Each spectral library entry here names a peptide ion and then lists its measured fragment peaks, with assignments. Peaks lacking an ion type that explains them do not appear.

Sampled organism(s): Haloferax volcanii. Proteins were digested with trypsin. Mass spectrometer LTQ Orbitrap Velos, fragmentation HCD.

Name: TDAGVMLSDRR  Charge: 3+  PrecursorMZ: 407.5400
> MZ: 101.071 abundance: 13 label: int. AG-CO
> MZ: 104.053 abundance: 33 label: imm(M)
> MZ: 112.087 abundance: 23 label: imm(R-NH3)
> MZ: 129.066 abundance: 72 label: int. AG
> MZ: 159.077 abundance: 38 label: int. DA-CO
> MZ: 166.114 abundance: 56 label: y2++
> MZ: 175.119 abundance: 100 label: y1+
> MZ: 187.071 abundance: 20 label: int. DA
> MZ: 189.087 abundance: 72 label: a2+
> MZ: 217.082 abundance: 74 label: b2+
> MZ: 228.133 abundance: 40 label: int. AGV
> MZ: 244.093 abundance: 38 label: int. DAG
> MZ: 314.193 abundance: 32 label: y2-NH3+
> MZ: 323.684 abundance: 15 label: y5++
> MZ: 331.221 abundance: 57 label: y2+
> MZ: 359.170 abundance: 13 label: int. SDR
> MZ: 389.205 abundance: 36 label: y6++
> MZ: 467.250 abundance: 58 label: y8++
> MZ: 502.767 abundance: 85 label: y9++
> MZ: 515.273 abundance: 19 label: y4-H2O+
> MZ: 516.250 abundance: 54 label: y4-NH3+
> MZ: 560.277 abundance: 18 label: y10++
> MZ: 629.340 abundance: 50 label: y5-NH3+
> MZ: 760.375 abundance: 75 label: y6-NH3+
> MZ: 916.462 abundance: 16 label: y8-NH3+
ID confidence: high, 99%

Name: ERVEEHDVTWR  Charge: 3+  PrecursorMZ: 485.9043
> MZ: 102.055 abundance: 8 label: a1+
> MZ: 110.071 abundance: 100 label: imm(H)
> MZ: 112.087 abundance: 2 label: imm(R-NH3)
> MZ: 158.092 abundance: 4 label: y1-NH3+
> MZ: 159.092 abundance: 13 label: imm(W)
> MZ: 175.119 abundance: 18 label: y1+
> MZ: 187.107 abundance: 4 label: int. DV-CO
> MZ: 201.123 abundance: 1 label: int. VT
> MZ: 215.104 abundance: 2 label: int. DV
> MZ: 253.093 abundance: 5 label: int. HD
> MZ: 260.139 abundance: 5 label: int. TW-CO
> MZ: 268.139 abundance: 1 label: b2-H2O+
> MZ: 269.124 abundance: 8 label: b2-NH3+
> MZ: 286.151 abundance: 6 label: b2+
> MZ: 288.134 abundance: 5 label: int. TW
> MZ: 316.151 abundance: 2 label: int. DVT
> MZ: 344.172 abundance: 10 label: y2-NH3+
> MZ: 357.222 abundance: 2 label: a3+
> MZ: 361.199 abundance: 8 label: y2+
> MZ: 368.190 abundance: 3 label: b3-NH3+
> MZ: 381.681 abundance: 4 label: b6-H2O++
> MZ: 385.217 abundance: 4 label: b3+
> MZ: 390.685 abundance: 11 label: b6++
> MZ: 407.203 abundance: 6 label: y6++
> MZ: 439.194 abundance: 5 label: b7-H2O++
> MZ: 448.199 abundance: 22 label: b7++
> MZ: 462.246 abundance: 22 label: y3+
> MZ: 462.718 abundance: 2 label: y7-H2O++
> MZ: 480.231 abundance: 1 label: precursor-NH3+++
> MZ: 497.733 abundance: 1 label: b8++
> MZ: 514.262 abundance: 25 label: b4+
> MZ: 544.287 abundance: 1 label: y4-NH3+
> MZ: 561.314 abundance: 33 label: y4+
> MZ: 615.310 abundance: 32 label: a5+
> MZ: 625.295 abundance: 4 label: b5-H2O+
> MZ: 643.305 abundance: 49 label: b5+
> MZ: 659.314 abundance: 2 label: y5-NH3+
> MZ: 676.342 abundance: 38 label: y5+
> MZ: 813.407 abundance: 2 label: y6+
> MZ: 895.399 abundance: 4 label: b7+
ID confidence: high, 99%

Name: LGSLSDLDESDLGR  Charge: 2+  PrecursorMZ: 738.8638
> MZ: 171.113 abundance: 56 label: b2+
> MZ: 240.136 abundance: 49 label: b3-H2O+
> MZ: 258.145 abundance: 46 label: b3+
> MZ: 345.225 abundance: 74 label: y3+
> MZ: 676.322 abundance: 40 label: y6+
> MZ: 791.344 abundance: 35 label: y7+
> MZ: 904.429 abundance: 36 label: y8+
> MZ: 1019.466 abundance: 37 label: y9+
> MZ: 1106.499 abundance: 100 label: y10+
ID confidence: high, 99%

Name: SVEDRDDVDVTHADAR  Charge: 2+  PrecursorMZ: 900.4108
> MZ: 102.055 abundance: 1 label: imm(E)
> MZ: 110.071 abundance: 25 label: imm(H)
> MZ: 112.087 abundance: 2 label: imm(R-NH3)
> MZ: 157.108 abundance: 2 label: y1-H2O+
> MZ: 158.093 abundance: 4 label: y1-NH3+
> MZ: 159.113 abundance: 22 label: a2+
> MZ: 175.119 abundance: 19 label: y1+
> MZ: 187.108 abundance: 10 label: b2+
> MZ: 209.105 abundance: 2 label: int. HA
> MZ: 229.129 abundance: 5 label: y2-NH3+
> MZ: 239.114 abundance: 3 label: int. TH
> MZ: 246.156 abundance: 100 label: y2+
> MZ: 324.130 abundance: 3 label: int. HAD
> MZ: 344.159 abundance: 3 label: y3-NH3+
> MZ: 361.182 abundance: 5 label: y3+
> MZ: 387.162 abundance: 2 label: int. DRD
> MZ: 425.177 abundance: 3 label: int. THAD
> MZ: 432.222 abundance: 5 label: y4+
> MZ: 552.257 abundance: 3 label: y5-NH3+
> MZ: 569.278 abundance: 6 label: y5+
> MZ: 587.285 abundance: 4 label: b5+
> MZ: 670.330 abundance: 7 label: y6+
> MZ: 684.815 abundance: 2 label: b12++
> MZ: 685.330 abundance: 15 label: y12++
> MZ: 702.305 abundance: 8 label: b6+
> MZ: 720.318 abundance: 4 label: b13++
> MZ: 734.334 abundance: 2 label: y13-NH3++
> MZ: 742.840 abundance: 11 label: y13++
> MZ: 769.397 abundance: 26 label: y7+
> MZ: 777.839 abundance: 7 label: b14++
> MZ: 800.300 abundance: 3 label: b7-NH3+
> MZ: 817.331 abundance: 21 label: b7+
> MZ: 867.403 abundance: 2 label: y8-NH3+
> MZ: 884.423 abundance: 10 label: y8+
> MZ: 891.406 abundance: 7 label: precursor-H2O++
> MZ: 891.903 abundance: 10 label: precursor-NH3++
> MZ: 916.399 abundance: 4 label: b8+
> MZ: 983.493 abundance: 15 label: y9+
> MZ: 1031.429 abundance: 39 label: b9+
> MZ: 1098.515 abundance: 7 label: y10+
> MZ: 1130.498 abundance: 6 label: b10+
> MZ: 1195.542 abundance: 3 label: y11-H2O+
> MZ: 1203.556 abundance: 2 label: a11+
> MZ: 1213.536 abundance: 14 label: y11+
> MZ: 1231.547 abundance: 10 label: b11+
> MZ: 1537.656 abundance: 2 label: b14-NH3+
> MZ: 1554.665 abundance: 30 label: b14+
> MZ: 1596.712 abundance: 2 label: y14-NH3+
ID confidence: high, 99%

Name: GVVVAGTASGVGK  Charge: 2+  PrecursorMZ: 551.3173
> MZ: 129.102 abundance: 100 label: a2+
> MZ: 143.118 abundance: 10 label: int. VA-CO
> MZ: 147.113 abundance: 6 label: y1+
> MZ: 157.097 abundance: 61 label: b2+
> MZ: 159.076 abundance: 4 label: int. GT
> MZ: 171.113 abundance: 9 label: int. VA
> MZ: 171.149 abundance: 51 label: int. VV-CO
> MZ: 186.125 abundance: 9 label: y2-H2O+
> MZ: 199.144 abundance: 21 label: int. VV
> MZ: 204.135 abundance: 51 label: y2+
> MZ: 212.103 abundance: 12 label: int. AGT-H2O
> MZ: 228.134 abundance: 18 label: int. VAG
> MZ: 230.113 abundance: 8 label: int. AGT
> MZ: 256.166 abundance: 95 label: b3+
> MZ: 301.150 abundance: 7 label: int. AGTA
> MZ: 303.203 abundance: 19 label: y3+
> MZ: 315.166 abundance: 8 label: int. ASGV
> MZ: 317.145 abundance: 4 label: int. GTAS
> MZ: 327.203 abundance: 11 label: int. VVAG
> MZ: 327.240 abundance: 4 label: a4+
> MZ: 329.184 abundance: 3 label: int. VAGT
> MZ: 355.232 abundance: 10 label: b4+
> MZ: 360.224 abundance: 34 label: y4+
> MZ: 429.248 abundance: 4 label: y5-H2O+
> MZ: 447.257 abundance: 46 label: y5+
> MZ: 518.294 abundance: 22 label: y6+
> MZ: 619.344 abundance: 11 label: y7+
> MZ: 658.350 abundance: 11 label: y8-H2O+
> MZ: 676.363 abundance: 61 label: y8+
> MZ: 729.393 abundance: 17 label: y9-H2O+
> MZ: 747.400 abundance: 94 label: y9+
> MZ: 828.461 abundance: 6 label: y10-H2O+
> MZ: 846.468 abundance: 30 label: y10+
> MZ: 880.492 abundance: 4 label: b11-H2O+
> MZ: 898.501 abundance: 8 label: b11+
> MZ: 945.534 abundance: 6 label: y11+
ID confidence: high, 99%